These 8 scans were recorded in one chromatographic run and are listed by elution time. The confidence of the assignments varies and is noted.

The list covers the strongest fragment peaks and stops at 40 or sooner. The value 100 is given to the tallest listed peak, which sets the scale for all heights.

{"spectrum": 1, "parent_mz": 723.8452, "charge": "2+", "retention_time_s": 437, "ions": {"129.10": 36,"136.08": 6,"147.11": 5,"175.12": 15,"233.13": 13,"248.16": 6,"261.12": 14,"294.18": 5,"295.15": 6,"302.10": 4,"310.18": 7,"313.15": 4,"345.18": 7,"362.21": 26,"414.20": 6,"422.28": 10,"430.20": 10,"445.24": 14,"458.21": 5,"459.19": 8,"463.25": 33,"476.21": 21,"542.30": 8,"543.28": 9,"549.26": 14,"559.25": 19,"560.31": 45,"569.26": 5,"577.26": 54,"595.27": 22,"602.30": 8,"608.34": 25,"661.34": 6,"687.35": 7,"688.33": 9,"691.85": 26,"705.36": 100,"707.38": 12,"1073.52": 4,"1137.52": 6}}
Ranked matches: {"IM[Oxidation]GHRQPGEDYK": 0.90}
Mods: oxidation on M2 | Formula: C61H95N19O20S | Calculated mass: 1445.6721 Da | Share of listed intensity explained: 19% | Backbone bonds with an ion: 3 of 11
Peak labels:
129.10 y1-H2O
691.85 precursor-CH4SO^2
261.12 b2
233.13 a2
310.18 y2
136.08 imm(Y)
1137.52 b10
147.11 y1
569.26 b10^2
1073.52 b10-CH4SO

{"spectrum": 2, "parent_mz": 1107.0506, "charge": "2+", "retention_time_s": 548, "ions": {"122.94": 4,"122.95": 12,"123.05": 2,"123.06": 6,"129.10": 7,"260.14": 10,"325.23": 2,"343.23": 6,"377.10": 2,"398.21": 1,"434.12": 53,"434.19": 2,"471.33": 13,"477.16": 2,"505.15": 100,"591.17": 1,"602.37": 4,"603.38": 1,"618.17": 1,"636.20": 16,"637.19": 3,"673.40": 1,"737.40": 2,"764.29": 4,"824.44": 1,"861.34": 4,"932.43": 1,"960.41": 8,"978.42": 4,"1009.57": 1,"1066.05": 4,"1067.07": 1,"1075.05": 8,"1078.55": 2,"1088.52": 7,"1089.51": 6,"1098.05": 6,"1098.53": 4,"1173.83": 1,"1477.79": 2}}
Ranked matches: {"ETIM[Oxidation]GTSPEIEGKSPNKHNK": 0.90}
Mods: oxidation on M4 | Formula: C92H153N27O34S | Calculated mass: 2212.0794 Da | Share of listed intensity explained: 7% | Backbone bonds with an ion: 3 of 19
Peak labels:
1075.05 precursor-CH4SO^2
129.10 y1-H2O
1098.53 precursor-NH3^2
737.40 y6
398.21 y3
824.44 y7

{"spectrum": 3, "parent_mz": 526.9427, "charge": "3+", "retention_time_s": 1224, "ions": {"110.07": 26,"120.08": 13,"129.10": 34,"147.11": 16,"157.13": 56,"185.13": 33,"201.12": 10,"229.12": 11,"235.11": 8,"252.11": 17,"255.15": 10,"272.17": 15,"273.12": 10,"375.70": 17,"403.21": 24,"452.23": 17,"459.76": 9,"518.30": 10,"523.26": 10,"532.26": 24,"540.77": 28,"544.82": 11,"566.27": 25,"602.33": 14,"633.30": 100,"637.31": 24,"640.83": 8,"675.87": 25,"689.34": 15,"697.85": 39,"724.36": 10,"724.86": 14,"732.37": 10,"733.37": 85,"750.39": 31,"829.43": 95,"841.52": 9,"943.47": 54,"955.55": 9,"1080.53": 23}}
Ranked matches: {"IANSLHNPVTEMPR": 0.99}
Mods: none | Formula: C67H111N21O21S | Calculated mass: 1577.7984 Da | Share of listed intensity explained: 77% | Backbone bonds with an ion: 11 of 13
Peak labels:
633.30 y5
829.43 y7
733.37 y13^2
157.13 a2
943.47 y8
697.85 y12^2
185.13 b2
750.39 b7
540.77 y9^2
110.07 imm(H)
532.26 y4
403.21 y3
1080.53 y9
252.11 int HN
452.23 int NSLH
375.70 b7^2
689.34 y12-NH3^2
272.17 y2
724.86 y13-H2O^2 M+1
724.36 y13-H2O^2
273.12 int ANS
255.15 y2-NH3
201.12 int SL
732.37 y6
640.83 y11^2

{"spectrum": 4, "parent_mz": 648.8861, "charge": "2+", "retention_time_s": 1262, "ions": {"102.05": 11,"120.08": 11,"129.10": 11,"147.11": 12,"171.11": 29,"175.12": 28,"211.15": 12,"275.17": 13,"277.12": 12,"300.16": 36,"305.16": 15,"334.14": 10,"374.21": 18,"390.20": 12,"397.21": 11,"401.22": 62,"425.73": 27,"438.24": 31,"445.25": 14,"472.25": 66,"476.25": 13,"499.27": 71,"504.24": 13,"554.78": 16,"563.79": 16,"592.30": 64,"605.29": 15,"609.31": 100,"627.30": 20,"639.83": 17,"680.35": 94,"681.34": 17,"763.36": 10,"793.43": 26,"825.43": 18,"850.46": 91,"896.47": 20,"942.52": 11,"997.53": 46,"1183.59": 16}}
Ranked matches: {"AALVLRGPGLSDK": 0.60, "another sequence or form": 0.40}
Peak labels:
300.16 y6-NH3^2
147.11 y1
129.10 y1-H2O
942.52 y9

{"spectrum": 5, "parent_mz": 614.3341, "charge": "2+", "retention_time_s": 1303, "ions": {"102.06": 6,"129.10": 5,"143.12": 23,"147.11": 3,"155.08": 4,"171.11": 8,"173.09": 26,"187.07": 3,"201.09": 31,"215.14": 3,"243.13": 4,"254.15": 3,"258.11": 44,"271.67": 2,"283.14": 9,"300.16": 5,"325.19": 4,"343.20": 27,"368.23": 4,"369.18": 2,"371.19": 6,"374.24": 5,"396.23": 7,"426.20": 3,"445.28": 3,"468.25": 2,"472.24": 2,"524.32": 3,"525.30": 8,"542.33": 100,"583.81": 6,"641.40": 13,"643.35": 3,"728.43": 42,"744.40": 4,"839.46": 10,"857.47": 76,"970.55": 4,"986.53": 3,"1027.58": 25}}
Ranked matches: {"AEGIESVPANLK": 0.99}
Mods: none | Formula: C53H90N14O19 | Calculated mass: 1226.6507 Da | Share of listed intensity explained: 92% | Backbone bonds with an ion: 9 of 11
Peak labels:
542.33 y5
857.47 y8
258.11 b3
728.43 y7
201.09 b2
343.20 a4
173.09 a2
1027.58 y10
143.12 int GI-CO
641.40 y6
839.46 y8-H2O
283.14 int PAN
525.30 y5-NH3
171.11 int GI
396.23 int PANL
371.19 b4
102.06 imm(E)
374.24 y3
300.16 int EGI
129.10 y1-H2O
970.55 y9
243.13 int IE
187.07 int EG
215.14 int IE-CO
445.28 y4
147.11 y1

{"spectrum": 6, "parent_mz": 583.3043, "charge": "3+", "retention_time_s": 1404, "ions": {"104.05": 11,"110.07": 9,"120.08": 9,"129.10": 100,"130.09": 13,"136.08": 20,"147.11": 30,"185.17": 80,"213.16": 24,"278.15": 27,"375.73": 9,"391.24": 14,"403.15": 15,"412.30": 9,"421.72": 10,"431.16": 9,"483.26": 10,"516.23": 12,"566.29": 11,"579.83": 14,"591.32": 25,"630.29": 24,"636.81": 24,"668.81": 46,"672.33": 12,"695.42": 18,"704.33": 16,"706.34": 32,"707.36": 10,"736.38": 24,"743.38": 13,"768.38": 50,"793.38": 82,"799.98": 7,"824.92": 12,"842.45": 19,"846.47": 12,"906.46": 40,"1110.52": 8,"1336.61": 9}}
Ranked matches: {"VIKAPEGM[Oxidation]LSDAEIMK": 0.99}
Mods: oxidation on M8 | Formula: C75H130N18O25S2 | Calculated mass: 1746.8896 Da | Share of listed intensity explained: 83% | Backbone bonds with an ion: 13 of 15
Peak labels:
129.10 y1-H2O
793.38 y7
185.17 a2
768.38 y14^2
668.81 y12^2
906.46 y8
706.34 y6
147.11 y1
278.15 y2
591.32 y5
213.16 b2
636.81 y12-CH4SO^2
736.38 y14-CH4SO^2
842.45 b8
695.42 b7
704.33 y13^2
403.15 int SDAE
391.24 y3
130.09 y1-NH3
672.33 y13-CH4SO^2
824.92 y15^2
104.05 imm(M)
421.72 b8^2
431.16 int PEGM[Oxidation]
412.30 b4
1336.61 y12
1110.52 y10

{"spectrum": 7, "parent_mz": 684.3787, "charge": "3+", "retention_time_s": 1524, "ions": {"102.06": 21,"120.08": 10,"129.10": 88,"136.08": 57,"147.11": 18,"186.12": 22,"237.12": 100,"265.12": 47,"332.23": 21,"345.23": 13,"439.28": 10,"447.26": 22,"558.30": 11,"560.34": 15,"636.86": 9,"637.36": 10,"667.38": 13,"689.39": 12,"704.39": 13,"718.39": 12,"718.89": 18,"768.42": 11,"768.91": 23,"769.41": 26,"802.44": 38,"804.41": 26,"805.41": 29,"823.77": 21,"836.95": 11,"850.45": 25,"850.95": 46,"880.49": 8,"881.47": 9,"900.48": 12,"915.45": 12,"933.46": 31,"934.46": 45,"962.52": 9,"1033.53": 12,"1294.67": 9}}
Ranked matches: {"KYGVPVIADGGIKYSGDIAK": 0.90}
Mods: none | Formula: C94H151N23O28 | Calculated mass: 2050.1099 Da | Share of listed intensity explained: 25% | Backbone bonds with an ion: 6 of 19
Peak labels:
129.10 y1-H2O
136.08 imm(Y)
802.44 y16^2
147.11 y1
704.39 y14^2
881.47 y8
1294.67 y13
880.49 y18^2
Probably mixed in: TYVGKKPEKLEFDYVEDEIDGKK, 4+, precursor 683.36. Ions: b2 265.12, y3 332.23, y4 447.26, y5 560.34, y6 689.39, y7 804.41, y8 933.46

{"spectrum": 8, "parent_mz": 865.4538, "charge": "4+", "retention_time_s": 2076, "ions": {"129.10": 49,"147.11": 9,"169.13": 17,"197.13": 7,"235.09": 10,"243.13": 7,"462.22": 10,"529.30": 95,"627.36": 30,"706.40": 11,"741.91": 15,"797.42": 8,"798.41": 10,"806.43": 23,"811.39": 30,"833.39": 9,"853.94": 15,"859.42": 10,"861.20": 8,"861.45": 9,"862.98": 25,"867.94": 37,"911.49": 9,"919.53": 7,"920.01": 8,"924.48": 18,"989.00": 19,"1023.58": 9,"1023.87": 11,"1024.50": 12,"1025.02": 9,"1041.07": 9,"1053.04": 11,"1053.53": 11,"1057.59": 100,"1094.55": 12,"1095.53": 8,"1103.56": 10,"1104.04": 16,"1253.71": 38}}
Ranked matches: {"MMKAEELNKGFVNEIIEAGTPVPGEKEVASLK": 0.90}
Mods: none | Formula: C152H252N38O49S2 | Calculated mass: 3457.7837 Da | Share of listed intensity explained: 82% | Backbone bonds with an ion: 11 of 31
Peak labels:
1057.59 y10
529.30 y10^2
129.10 y1-H2O
1253.71 y12
867.94 b15^2
627.36 y12^2
811.39 b14^2
862.98 y17^2
806.43 y16^2
989.00 b17^2
924.48 b16^2
169.13 int PV-CO
741.91 y15^2
1094.55 b20-H2O^2
706.40 y14^2
235.09 a2
462.22 b4
1103.56 b20^2
859.42 b15-NH3^2
147.11 y1
861.45 precursor-NH3^4 M+1
833.39 b7
1041.07 y20^2
861.20 precursor-NH3^4
197.13 int PV
919.53 y18^2
243.13 int EL

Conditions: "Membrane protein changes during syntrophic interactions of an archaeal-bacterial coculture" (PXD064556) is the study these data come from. The study covers Nitratidesulfovibrio vulgaris str. Hildenborough and Methanococcus maripaludis S2. Experimental condition: treatment: monoculture; material: whole cells; medium: CCMA medium, anaerobic, 37 °C; time: stationary phase. The protein sample was treated with trypsin for digestion. Instrument: Orbitrap Exploris 480; fragmentation: HCD.